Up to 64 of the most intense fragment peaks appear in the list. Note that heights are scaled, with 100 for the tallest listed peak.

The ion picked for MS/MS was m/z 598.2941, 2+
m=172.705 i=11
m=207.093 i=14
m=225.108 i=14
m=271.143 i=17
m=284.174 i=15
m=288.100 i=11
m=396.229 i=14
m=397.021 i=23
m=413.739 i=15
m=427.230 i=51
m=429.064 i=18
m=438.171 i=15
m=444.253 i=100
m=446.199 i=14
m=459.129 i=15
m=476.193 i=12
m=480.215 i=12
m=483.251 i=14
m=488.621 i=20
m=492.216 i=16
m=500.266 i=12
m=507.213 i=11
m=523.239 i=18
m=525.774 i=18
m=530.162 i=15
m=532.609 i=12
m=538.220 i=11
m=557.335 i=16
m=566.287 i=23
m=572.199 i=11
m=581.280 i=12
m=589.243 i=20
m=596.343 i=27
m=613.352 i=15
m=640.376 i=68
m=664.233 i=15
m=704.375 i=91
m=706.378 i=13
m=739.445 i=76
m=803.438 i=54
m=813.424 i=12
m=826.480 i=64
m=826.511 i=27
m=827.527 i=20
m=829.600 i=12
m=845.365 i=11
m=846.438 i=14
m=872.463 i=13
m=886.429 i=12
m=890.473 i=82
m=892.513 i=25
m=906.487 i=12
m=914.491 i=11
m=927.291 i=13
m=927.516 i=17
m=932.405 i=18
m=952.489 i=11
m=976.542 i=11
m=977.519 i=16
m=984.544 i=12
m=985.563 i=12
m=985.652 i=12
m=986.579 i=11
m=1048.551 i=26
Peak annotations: b3-H2O+ = 288.100, y4-NH3+ = 427.230, y4+ = 444.253, b5+ = 492.216, y5+ = 557.335, y6-CH4SO+ = 640.376, y6+ = 704.375, y7-CH4SO+ = 739.445, y7+ = 803.438, y8-CH4SO+ = 826.480, y8-H2O+ = 872.463, b9-CH4SO+ = 886.429, y8+ = 890.473, b9-H2O+ = 932.405, y10-CH4SO+ = 984.544, y10+ = 1048.551
Candidate: M[Oxidation]GTSVM[Oxidation]LPTAR, probability 99%
Modified residues: oxidation on M1 and oxidation on M6
Mass error: -0.0 ppm
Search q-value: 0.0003
From protein: Lipocalin (LIPO, B5XCL8)
Position in protein: 56-66

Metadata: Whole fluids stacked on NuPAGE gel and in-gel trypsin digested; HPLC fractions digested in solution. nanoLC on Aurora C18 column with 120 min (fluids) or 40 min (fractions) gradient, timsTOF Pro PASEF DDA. Proteolytic enzyme: trypsin. The mass spectrometer was timsTOF Pro.